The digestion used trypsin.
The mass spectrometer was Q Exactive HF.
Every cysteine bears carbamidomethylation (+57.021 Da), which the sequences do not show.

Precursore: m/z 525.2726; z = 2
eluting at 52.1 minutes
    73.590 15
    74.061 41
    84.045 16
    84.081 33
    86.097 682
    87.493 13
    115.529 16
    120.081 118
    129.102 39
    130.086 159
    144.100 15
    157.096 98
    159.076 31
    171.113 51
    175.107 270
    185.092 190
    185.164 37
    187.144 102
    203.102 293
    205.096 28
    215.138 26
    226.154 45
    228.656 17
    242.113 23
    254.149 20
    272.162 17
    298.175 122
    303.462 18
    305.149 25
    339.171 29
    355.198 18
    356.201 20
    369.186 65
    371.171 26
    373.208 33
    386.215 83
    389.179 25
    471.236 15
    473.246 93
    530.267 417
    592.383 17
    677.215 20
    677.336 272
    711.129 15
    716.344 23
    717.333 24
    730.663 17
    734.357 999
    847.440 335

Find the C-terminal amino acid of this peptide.
Arginine, written R.

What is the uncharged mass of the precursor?
The neutral mass is 1048.531 Da, from (m/z − 1.00728) × 2.

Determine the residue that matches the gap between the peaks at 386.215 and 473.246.
The spacing comes out at 87.031. That corresponds to serine (S), residue mass 87.032.

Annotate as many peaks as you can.
a1: 74.061
L/I immonium: 86.097
F immonium: 120.081
int IG: 171.113
a2: 175.107
b2-H2O: 185.092
int TI-CO: 187.144
b2: 203.102
int GF: 205.096
int TI: 215.138
int GSP: 242.113
int TIG-H2O: 254.149
int TIG: 272.162
b3-H2O: 298.175
y6++: 339.171
b4-H2O: 355.198
y3-NH3: 369.186
b4: 373.208
y3: 386.215
int FGSP: 389.179
y4: 473.246
y5: 530.267
y6: 677.336
y7-H2O: 716.344
y7-NH3: 717.333
y7: 734.357
y8: 847.440

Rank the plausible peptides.
TTIGFGSPNR
Confidence in the match: 99%

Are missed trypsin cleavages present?
Count: 0.

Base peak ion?
What appears at m/z 734.357 is y7, namely the last 7 residues (GFGSPNR), charge 1+.